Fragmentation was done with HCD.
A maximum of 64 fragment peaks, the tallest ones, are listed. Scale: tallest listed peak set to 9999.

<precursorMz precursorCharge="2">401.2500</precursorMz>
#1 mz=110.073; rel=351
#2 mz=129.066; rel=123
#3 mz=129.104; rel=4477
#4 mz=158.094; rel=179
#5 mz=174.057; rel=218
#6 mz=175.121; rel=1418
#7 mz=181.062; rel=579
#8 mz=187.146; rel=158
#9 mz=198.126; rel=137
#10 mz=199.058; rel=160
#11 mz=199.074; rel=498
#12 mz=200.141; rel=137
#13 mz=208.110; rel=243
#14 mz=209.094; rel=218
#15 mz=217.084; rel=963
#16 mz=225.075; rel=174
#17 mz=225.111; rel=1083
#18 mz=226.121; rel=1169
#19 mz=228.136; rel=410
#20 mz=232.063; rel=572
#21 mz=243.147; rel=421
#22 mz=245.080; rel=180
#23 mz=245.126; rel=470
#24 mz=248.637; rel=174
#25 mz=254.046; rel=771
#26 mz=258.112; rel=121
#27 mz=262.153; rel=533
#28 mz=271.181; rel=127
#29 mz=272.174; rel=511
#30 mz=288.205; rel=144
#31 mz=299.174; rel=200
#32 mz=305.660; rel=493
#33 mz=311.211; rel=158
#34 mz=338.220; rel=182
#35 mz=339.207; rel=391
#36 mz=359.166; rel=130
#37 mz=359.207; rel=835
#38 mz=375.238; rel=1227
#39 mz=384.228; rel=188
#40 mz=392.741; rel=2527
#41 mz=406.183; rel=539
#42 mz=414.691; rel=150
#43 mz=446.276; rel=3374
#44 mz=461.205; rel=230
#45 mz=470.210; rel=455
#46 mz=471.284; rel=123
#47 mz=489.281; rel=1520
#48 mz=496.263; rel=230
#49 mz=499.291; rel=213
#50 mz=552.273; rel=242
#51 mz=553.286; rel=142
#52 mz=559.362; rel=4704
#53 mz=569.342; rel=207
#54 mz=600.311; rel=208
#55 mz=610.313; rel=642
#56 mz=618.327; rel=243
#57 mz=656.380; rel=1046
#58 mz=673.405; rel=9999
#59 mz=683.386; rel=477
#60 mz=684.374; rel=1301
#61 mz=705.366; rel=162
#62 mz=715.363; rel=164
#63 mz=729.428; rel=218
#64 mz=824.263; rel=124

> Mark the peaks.
ion	m/z
y6	673.41
y5	559.36
y4	446.28
p-NH3^2	392.74
y1	175.12
y3	375.24
b2-NH3	226.12
y6-NH3	656.38
y2	262.15
y2-NH3	245.13
b2	243.15
internal NL	228.14
b3-NH3	339.21
internal NLA	299.17
b3-H2O	338.22
y1-NH3	158.09
internal NL-CO	200.14
y5-H2O^2	271.18

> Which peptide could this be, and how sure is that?
#1 KNLALSR [0.90]

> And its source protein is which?
WD repeat- and FYVE domain-containing protein 4 (WDFY4, Q6ZS81), residues 3131 to 3137 (not unique: other genes encoding it, 1).

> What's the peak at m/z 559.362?
You are looking at y5 at m/z 559.362, which corresponds to the last 5 residues (LALSR), charge 1+.